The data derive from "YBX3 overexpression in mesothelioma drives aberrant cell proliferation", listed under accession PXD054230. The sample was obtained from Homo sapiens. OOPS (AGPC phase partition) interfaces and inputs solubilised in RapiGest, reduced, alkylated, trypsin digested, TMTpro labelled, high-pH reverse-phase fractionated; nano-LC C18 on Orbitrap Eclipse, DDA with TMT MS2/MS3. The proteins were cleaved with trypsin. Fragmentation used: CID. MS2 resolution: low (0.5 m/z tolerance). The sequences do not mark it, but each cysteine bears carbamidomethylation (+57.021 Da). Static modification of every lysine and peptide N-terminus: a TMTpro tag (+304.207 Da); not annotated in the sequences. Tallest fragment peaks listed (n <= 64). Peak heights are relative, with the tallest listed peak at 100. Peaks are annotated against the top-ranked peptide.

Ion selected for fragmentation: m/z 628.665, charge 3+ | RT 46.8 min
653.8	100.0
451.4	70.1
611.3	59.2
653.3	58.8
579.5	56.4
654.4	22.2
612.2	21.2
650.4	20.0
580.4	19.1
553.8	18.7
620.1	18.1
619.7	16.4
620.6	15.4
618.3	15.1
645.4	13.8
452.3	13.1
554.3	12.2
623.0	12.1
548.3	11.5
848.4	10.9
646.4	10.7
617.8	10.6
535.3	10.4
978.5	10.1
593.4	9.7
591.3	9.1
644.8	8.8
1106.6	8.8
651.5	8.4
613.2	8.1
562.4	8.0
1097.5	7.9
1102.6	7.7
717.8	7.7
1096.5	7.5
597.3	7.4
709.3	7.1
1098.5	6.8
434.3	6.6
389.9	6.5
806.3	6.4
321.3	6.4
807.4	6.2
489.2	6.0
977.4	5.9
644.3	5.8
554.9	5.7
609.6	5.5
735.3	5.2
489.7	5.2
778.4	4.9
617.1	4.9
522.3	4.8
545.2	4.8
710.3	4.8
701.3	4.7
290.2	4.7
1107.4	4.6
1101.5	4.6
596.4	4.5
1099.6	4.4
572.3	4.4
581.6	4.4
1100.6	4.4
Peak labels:
451.4  y1 +K
579.5  y2 +Q
290.2  y2^2+
650.4  y3 +A
778.4  y4 +Q
389.9  y4^2+
535.3  b2 +ET
848.4  b5 +PSE
977.4  b6 +E
1106.6  b7 +E
553.8  b7^2+
653.8  b9^2+ +QA
562.4  y2-17
644.3  b9-18^2+
617.8  b8^2+ or y8-18^2+
623.0  prec-18^3+
452.3  y1 isotope
580.4  y2 isotope
651.5  y3 isotope
1107.4  b7 isotope
Top candidate: ETPSEEEQAQK (99%)
Modifications: only the fixed ones
Elemental formula: C67[13C]14H132N16[15N]4O30
Share of listed intensity explained: 46%
Bond coverage: 7 of 10
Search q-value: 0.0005
Protein's organism: Homo sapiens
Measured neutral mass: 1882.973 Da
Order taken from the database: E1-T2, P3-E5